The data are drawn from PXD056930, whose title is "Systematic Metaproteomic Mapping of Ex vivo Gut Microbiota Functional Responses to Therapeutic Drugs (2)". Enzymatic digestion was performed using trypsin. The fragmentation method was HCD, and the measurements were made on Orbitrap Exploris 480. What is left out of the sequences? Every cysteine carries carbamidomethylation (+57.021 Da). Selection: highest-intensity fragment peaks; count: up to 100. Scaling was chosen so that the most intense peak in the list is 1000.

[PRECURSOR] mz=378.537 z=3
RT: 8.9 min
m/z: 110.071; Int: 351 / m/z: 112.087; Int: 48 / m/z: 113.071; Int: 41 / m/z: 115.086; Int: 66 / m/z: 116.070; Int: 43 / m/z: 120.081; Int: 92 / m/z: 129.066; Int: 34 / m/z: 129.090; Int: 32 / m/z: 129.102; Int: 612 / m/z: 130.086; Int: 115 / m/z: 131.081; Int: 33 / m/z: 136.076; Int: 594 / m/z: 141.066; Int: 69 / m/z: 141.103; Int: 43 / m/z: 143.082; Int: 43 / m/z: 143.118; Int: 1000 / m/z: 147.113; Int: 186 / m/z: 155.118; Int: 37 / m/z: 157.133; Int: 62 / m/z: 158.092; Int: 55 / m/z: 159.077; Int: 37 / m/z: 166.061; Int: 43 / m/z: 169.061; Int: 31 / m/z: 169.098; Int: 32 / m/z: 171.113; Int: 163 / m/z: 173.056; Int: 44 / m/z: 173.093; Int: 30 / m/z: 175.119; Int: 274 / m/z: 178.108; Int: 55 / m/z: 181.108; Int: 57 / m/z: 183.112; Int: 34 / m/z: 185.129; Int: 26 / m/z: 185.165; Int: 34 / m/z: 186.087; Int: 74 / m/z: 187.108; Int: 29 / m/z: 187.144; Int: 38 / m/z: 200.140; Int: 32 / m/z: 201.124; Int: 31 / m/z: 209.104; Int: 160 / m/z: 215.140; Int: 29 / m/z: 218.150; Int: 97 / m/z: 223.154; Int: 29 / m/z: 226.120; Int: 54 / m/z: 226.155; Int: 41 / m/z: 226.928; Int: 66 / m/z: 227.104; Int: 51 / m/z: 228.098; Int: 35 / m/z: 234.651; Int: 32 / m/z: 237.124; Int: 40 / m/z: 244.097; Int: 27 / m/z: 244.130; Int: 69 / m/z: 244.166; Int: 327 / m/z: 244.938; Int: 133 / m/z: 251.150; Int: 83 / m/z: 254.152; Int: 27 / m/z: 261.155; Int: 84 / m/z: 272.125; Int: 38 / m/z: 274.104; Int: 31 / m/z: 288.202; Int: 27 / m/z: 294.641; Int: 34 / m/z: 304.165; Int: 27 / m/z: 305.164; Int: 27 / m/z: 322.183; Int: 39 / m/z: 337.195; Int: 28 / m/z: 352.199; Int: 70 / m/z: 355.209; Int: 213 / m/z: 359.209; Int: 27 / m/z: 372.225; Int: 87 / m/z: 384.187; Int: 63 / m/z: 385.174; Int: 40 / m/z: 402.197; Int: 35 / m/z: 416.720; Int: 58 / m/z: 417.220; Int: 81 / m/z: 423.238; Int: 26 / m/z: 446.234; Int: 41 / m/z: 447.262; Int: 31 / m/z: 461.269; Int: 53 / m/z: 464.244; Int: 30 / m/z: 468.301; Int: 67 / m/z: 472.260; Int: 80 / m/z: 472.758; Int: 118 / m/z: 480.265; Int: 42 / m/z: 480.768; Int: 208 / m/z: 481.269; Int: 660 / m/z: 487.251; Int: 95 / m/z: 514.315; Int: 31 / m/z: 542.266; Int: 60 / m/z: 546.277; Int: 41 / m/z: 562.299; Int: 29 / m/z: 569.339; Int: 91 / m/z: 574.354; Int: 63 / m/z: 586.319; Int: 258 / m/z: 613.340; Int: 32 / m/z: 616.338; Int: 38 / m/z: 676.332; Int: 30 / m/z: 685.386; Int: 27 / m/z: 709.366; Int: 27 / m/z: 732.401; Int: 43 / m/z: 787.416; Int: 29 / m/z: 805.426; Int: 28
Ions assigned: y1 +K (147.11), y2 +A (218.15), y3 +H (355.21), y3^2 (178.11), y4 +I (468.30), y4^2 (234.65), y5 +T (569.34), y6 +Y (732.40), b2 +KD (244.13), b4 +GT (402.20), y1-H2O (129.10), y1-NH3 (130.09), y2-H2O (200.14), y2-NH3 (201.12), b2-H2O (226.12), b2-NH3 (227.10), b4-H2O (384.19), b4-NH3 (385.17), DGT internal (274.10), TIH internal (352.20), TIHA internal (423.24), Imm-H (110.07), Imm-Y (136.08)
Assignment: KDGTYTIHAK, probability 99%
Calculated mass: 1132.5877 Da; Matched intensity: 32%; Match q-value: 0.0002